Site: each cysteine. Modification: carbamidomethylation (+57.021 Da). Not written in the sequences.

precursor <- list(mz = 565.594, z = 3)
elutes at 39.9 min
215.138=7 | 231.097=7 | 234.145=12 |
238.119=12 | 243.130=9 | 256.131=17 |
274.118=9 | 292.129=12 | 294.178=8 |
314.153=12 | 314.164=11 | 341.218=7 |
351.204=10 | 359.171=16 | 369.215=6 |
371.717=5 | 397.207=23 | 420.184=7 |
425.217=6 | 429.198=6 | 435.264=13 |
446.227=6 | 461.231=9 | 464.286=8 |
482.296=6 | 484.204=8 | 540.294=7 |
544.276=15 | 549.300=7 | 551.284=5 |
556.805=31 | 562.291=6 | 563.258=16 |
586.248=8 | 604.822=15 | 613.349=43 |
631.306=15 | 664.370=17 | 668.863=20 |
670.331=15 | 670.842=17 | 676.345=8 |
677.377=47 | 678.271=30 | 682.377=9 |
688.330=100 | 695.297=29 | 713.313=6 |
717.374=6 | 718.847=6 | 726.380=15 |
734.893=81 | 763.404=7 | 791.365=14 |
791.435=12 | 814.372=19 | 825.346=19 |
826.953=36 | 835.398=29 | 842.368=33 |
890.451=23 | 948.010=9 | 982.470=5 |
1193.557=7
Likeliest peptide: EEDKPNFFGSFYSK
Assignment confidence: 99%
PTMs: none
Calculated monoisotopic mass: 1693.7624 Da
Neutral mass: 1693.760 Da
Stretches of unproven order: D3-K4, P5-N6, S13-K14
Interpreted peaks:
  231.097 a2
  234.145 y2
  274.118 FGS-H2O internal
  292.129 FGS internal
  359.171 PNF internal
  397.207 y3
  484.204 b4-H2O
  544.276 y4
  563.258 PNFFG internal
  631.306 y5
  688.330 y6
  695.297 b6-H2O
  713.313 b6
  718.847 y12^2
  835.398 y7
  842.368 b7-H2O
  982.470 y8
  1193.557 y10

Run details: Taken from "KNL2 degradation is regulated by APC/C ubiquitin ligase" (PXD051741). Sample: Arabidopsis thaliana. Experimental condition: extract: IgG bead affinity purification, in-gel tryptic digest. enzyme=trypsin. Instrument | maXis.